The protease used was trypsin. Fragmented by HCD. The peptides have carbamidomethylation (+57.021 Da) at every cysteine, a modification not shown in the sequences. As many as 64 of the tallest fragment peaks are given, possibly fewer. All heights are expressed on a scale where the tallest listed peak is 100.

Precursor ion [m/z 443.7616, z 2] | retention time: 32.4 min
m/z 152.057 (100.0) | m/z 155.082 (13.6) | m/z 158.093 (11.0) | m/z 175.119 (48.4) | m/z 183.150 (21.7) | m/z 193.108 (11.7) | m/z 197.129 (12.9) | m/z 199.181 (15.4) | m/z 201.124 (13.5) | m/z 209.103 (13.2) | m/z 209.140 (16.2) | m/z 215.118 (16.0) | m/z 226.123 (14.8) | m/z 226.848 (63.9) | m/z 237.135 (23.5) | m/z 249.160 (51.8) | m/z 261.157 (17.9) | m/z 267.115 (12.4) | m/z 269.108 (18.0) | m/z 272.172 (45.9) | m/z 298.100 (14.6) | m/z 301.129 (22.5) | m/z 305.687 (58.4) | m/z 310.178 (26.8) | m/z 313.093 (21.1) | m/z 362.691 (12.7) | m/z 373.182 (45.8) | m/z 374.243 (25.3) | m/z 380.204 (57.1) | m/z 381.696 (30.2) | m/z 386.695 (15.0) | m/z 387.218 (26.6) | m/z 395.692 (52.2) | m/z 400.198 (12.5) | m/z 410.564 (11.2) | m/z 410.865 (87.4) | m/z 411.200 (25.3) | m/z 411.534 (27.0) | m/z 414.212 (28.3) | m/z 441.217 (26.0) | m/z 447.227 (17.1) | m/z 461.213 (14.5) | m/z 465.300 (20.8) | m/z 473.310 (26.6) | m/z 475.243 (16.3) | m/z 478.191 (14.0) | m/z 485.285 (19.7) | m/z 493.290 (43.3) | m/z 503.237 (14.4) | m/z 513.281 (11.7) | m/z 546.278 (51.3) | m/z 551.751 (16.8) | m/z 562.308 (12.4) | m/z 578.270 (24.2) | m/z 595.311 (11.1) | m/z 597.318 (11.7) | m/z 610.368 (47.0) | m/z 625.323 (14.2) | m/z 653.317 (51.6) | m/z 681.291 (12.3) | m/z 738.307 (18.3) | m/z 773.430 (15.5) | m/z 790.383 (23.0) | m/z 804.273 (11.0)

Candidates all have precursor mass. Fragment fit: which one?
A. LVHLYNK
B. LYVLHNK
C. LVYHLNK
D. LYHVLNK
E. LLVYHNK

LYHVLNK, labeled D.

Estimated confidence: 0.99
Fragment ions: y2 261.16 | y3 374.24 | y4 473.31 | y5 610.37 | y5^2 305.69 | y6 773.43 | y6^2 387.22 | b3 414.21 | b4 513.28 | a2 249.16 | a4 485.29